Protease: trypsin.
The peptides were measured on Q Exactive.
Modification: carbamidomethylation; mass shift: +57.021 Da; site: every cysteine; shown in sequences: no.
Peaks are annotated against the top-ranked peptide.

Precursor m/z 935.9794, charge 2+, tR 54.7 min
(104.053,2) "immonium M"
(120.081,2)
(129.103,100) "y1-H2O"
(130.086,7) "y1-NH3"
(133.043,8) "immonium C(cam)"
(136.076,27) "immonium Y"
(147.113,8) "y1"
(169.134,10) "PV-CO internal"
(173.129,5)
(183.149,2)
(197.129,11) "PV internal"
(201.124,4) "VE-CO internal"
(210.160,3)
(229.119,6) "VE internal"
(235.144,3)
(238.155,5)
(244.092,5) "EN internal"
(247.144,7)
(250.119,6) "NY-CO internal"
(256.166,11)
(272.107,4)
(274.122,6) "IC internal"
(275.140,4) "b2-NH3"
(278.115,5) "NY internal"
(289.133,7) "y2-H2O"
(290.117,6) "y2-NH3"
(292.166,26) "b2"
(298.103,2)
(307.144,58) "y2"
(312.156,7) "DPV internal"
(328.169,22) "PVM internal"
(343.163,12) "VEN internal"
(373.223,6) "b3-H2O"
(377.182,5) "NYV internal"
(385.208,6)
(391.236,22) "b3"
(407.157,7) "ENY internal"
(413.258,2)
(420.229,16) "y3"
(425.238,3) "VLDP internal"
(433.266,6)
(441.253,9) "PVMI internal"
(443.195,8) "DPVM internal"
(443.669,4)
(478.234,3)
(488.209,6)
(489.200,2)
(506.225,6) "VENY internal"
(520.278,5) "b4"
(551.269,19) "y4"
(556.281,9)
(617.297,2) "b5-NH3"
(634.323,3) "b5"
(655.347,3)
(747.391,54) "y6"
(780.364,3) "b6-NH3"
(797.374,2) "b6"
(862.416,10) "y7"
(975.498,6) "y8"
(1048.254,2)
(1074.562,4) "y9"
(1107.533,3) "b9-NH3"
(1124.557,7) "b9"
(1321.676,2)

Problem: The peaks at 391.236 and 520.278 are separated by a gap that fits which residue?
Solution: The difference is 129.042, which corresponds to glutamate (E), residue mass 129.043.

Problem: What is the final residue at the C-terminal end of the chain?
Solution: Lysine, written K.

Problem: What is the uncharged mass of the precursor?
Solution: The neutral mass is 1869.944 Da, from (m/z − 1.00728) × 2.

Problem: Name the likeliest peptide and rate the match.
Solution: YKVENYVLDPVMICK
Estimated confidence: 0.99

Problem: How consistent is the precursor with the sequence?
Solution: From the calculated m/z, 935.9757, an error of +3.9 ppm follows.

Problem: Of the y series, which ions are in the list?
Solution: y1, y2, y3, y4, y6, y7, y8 and y9.

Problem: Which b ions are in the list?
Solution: b2, b3, b4, b5, b6 and b9.

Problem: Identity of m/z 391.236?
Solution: The peak at m/z 391.236 is the ion b3, which here means the first 3 residues (YKV), charge 1+.